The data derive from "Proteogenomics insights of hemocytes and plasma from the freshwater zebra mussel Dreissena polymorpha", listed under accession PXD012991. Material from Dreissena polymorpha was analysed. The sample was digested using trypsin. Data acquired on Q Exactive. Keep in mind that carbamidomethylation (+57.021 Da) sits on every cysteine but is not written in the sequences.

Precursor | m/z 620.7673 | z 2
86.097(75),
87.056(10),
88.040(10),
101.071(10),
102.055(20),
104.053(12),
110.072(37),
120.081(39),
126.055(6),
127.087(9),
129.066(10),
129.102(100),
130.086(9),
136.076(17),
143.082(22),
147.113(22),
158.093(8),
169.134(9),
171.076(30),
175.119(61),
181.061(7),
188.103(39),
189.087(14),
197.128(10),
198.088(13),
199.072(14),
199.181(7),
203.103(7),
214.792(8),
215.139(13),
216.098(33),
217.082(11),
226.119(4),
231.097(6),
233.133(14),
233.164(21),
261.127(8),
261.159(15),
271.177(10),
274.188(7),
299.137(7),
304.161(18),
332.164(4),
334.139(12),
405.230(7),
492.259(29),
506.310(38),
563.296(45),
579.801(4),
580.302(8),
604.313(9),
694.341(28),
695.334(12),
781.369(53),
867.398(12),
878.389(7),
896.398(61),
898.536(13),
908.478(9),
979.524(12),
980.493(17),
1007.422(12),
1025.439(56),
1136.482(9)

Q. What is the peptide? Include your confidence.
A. NTEDSMASMVR
Assignment confidence: 99%

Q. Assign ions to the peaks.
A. [(175.119, "y1"), (274.188, "y2"), (405.230, "y3"), (492.259, "y4"), (563.296, "y5"), (694.341, "y6"), (781.369, "y7"), (896.398, "y8"), (1025.439, "y9"), (216.098, "b2"), (158.093, "y1-NH3"), (878.389, "y8-H2O"), (1007.422, "y9-H2O"), (198.088, "b2-H2O"), (199.072, "b2-NH3"), (87.056, "a1"), (188.103, "a2"), (88.040, "imm D"), (102.055, "imm E"), (104.053, "imm M")]

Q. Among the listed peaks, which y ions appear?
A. y1, y2, y3, y4, y5, y6, y7, y8 and y9.

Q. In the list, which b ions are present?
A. b2.

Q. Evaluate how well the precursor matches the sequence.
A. Error in ppm: -1.9 (calculated m/z 620.7685).

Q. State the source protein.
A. Lethal giant larvae homologue 2 domain-containing protein (DPMN_035225, A0A9D4RMQ0), residues 715 to 725.